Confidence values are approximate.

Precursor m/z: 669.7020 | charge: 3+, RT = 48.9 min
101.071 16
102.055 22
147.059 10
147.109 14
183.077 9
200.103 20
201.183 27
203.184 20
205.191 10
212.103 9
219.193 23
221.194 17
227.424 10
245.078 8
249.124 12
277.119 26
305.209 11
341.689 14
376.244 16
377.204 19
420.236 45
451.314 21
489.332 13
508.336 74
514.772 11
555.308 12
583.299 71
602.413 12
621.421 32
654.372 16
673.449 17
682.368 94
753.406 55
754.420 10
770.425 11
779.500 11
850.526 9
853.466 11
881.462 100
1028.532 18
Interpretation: [iTRAQ8plex]-DYVAQFEASALGK[iTRAQ8plex]
Est. probability: 99%
Not ruled out: -
PTMs: an iTRAQ 8-plex tag on the N-terminus and an iTRAQ 8-plex tag on K13
Formula: C77[13C]14H143N21[15N]2O27
Share of listed intensity explained: 70%
Precursor neutral mass: 2006.084 Da
Matched peaks: y1 at 451.31; y2 at 508.34; y3 at 621.42; y6 at 850.53; b1 at 420.24; b2 at 583.30; b3 at 682.37; b4 at 753.41; b5 at 881.46; b6 at 1028.53; a2 at 555.31; a3 at 654.37; a5 at 853.47; internal-AQ at 200.10; internal-FE-CO at 249.12; internal-FE at 277.12; imm(Q) at 101.07; imm(E) at 102.06; whole tag at 305.21

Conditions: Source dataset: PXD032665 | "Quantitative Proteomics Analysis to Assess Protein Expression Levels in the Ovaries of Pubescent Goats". Species sampled: Capra hircus. The sample: strain: Anhui white goat; material: ovary; itraq mix: prepubertal and pubertal ovaries. The protease used was trypsin. Spectrometer: Q Exactive HF.